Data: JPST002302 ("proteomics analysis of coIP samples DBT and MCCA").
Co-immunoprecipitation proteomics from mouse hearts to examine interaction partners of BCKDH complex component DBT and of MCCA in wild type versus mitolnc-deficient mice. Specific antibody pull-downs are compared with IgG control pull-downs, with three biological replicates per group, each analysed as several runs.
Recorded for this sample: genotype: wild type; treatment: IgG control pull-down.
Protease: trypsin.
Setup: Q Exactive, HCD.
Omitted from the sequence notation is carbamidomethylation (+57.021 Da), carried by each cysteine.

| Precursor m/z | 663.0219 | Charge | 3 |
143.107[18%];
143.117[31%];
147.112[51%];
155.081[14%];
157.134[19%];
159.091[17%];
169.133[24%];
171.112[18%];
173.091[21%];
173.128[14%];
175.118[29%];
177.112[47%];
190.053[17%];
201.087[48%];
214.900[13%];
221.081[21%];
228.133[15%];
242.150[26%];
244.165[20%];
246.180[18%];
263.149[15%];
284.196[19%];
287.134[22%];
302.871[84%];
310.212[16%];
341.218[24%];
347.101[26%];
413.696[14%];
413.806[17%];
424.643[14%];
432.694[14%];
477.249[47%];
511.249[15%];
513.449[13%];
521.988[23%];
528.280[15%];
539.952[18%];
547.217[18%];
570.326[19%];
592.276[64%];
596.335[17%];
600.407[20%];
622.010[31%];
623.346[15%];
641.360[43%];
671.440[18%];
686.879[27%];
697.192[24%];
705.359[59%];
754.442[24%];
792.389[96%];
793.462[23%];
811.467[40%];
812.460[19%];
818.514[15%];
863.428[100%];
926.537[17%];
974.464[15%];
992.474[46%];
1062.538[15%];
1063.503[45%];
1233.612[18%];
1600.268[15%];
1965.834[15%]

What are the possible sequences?
IGIASQALGIAQ[+0.9840]ASLDCAVK, almost certain

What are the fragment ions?
y1: 147.112
y2: 246.180
y4: 477.249
y5: 592.276
y6: 705.359
y7: 792.389
y8: 863.428
y9: 992.474
y10: 1063.503
y12: 1233.612
b2: 171.112
b3: 284.196
b6: 570.326
b7: 641.360
b8: 754.442
b9: 811.467
y9-H2O: 974.464
b7-H2O: 623.346
b9-H2O: 793.462
a2: 143.117
int AQ[+0.9840]-CO: 173.091
int AQ[+0.9840]: 201.087
int GIA: 242.150
int ASQ: 287.134
int DCA: 347.101

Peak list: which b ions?
b2, b3, b6, b7, b8 and b9.

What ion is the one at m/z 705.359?
That's y6 at m/z 705.359, in other words the last 6 residues (LDCAVK), charge 1+.